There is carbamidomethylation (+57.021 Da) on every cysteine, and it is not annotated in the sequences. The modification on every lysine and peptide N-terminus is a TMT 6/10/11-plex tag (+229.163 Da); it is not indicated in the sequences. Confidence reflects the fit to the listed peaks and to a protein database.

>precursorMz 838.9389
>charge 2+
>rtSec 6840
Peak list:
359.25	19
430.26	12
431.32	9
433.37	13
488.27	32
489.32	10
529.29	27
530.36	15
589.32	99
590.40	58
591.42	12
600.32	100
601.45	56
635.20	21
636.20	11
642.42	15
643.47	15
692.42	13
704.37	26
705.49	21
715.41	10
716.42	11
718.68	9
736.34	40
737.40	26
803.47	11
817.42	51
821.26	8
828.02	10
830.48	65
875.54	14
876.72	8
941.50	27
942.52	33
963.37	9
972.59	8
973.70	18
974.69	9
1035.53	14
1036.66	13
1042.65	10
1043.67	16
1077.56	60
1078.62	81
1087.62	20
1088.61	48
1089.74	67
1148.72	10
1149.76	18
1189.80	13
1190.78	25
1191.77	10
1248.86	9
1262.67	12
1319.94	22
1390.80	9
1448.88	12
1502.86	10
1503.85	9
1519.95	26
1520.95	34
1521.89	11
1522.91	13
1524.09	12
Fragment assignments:
600.32: y5
715.41: y6 +D
941.50: y8 +PE
1042.65: y9 +T
359.25: b1 +E
488.27: b2 +E
635.20: b3 +F
736.34: b4 +T
1077.56: b7 +PED
1502.86: b11
489.32: b2 iso1
636.20: b3 iso1
1503.85: b11 iso1
Sequence: EEFTPEDLAQLR
How sure: 99%
Modifications: only the fixed ones; Chemical formula: C71[13C]4H118N17[15N]O25; Calculated mass: 1675.8620 Da; Precursor mass error: +0.7 ppm; Matched intensity: 23%; Cleavages seen: 7 of 11; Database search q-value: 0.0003; Measured neutral mass: 1675.863 Da

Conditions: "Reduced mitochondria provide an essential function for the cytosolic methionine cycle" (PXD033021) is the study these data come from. The biological source of the sample is Paratrimastix pyriformis. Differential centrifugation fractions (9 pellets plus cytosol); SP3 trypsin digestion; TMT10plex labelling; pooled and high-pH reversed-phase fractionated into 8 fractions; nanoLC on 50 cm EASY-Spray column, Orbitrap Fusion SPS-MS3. Sample details: material: cells; tmt channels: differential centrifugation subcellular fractions (LOPIT). Proteins were subjected to digestion with trypsin. Tandem mass spectra were obtained on Orbitrap Fusion by means of CID fragmentation. Expect fragment mass errors of up to 0.5 m/z.